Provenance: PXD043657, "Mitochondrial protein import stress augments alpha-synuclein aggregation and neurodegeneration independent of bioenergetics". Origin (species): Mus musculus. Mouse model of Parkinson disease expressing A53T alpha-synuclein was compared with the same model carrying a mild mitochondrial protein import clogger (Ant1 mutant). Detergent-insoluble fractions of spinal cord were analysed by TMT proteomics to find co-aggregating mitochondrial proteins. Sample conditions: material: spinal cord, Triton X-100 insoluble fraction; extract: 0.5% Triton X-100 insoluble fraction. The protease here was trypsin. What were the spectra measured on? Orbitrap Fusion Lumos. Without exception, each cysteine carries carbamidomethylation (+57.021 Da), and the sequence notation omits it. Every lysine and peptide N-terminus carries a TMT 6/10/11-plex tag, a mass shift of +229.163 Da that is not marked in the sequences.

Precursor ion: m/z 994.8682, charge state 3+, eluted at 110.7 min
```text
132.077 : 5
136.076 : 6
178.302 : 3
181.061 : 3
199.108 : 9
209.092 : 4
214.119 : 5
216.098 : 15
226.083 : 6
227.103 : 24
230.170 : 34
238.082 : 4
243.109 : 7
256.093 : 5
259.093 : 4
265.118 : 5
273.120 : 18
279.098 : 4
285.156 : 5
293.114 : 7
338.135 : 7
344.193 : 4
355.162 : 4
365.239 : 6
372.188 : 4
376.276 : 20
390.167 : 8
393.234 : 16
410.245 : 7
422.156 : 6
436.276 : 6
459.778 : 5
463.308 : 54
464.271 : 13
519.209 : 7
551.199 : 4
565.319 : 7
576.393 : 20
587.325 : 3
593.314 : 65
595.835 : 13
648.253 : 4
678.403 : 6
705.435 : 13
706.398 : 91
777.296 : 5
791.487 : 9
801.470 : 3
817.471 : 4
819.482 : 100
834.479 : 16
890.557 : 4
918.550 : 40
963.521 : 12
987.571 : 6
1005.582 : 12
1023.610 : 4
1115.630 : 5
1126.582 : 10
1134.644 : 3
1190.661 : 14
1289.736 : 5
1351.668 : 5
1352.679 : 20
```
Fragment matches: 376.276 = y1, 463.308 = y2, 576.393 = y3, 705.435 = y4, 834.479 = y5, 963.521 = y6, 1126.582 = y7, 1352.679 = y9, 393.234 = b1, 464.271 = b2, 593.314 = b3, 706.398 = b4, 819.482 = b5, 918.550 = b6, 1005.582 = b7, 1190.661 = b9, 1289.736 = b10, 801.470 = b5-H2O, 987.571 = b7-H2O, 1115.630 = b8-H2O, 365.239 = a1, 436.276 = a2, 565.319 = a3, 678.403 = a4, 791.487 = a5, 890.557 = a6, 199.108 = internal-PE-CO, 209.092 = internal-PE-H2O, 214.119 = internal-VN, 216.098 = internal-SQ, 227.103 = internal-PE, 243.109 = internal-NQ, 259.093 = internal-EE, 265.118 = internal-EY-CO, 273.120 = internal-SQG, 285.156 = internal-QGV, 293.114 = internal-EY, 355.162 = internal-QPE, 372.188 = internal-VSQG, 390.167 = internal-PEY, 422.156 = internal-EYE, 519.209 = internal-PEYE, 551.199 = internal-EYEE, 648.253 = internal-PEYEE, 777.296 = internal-PEYEEE, 136.076 = imm Y, 230.170 = tag ion
Top candidate: YAELLVSQGVVNQPEYEEEISK
Probability correct: 99%
Calculated mass: 2981.5639 Da
Bonds covered: 17 of 21
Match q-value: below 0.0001
Source protein: 2-oxoglutarate dehydrogenase complex component E1 (Ogdh, Q60597)
Position in protein: 540-561
Species: Mus musculus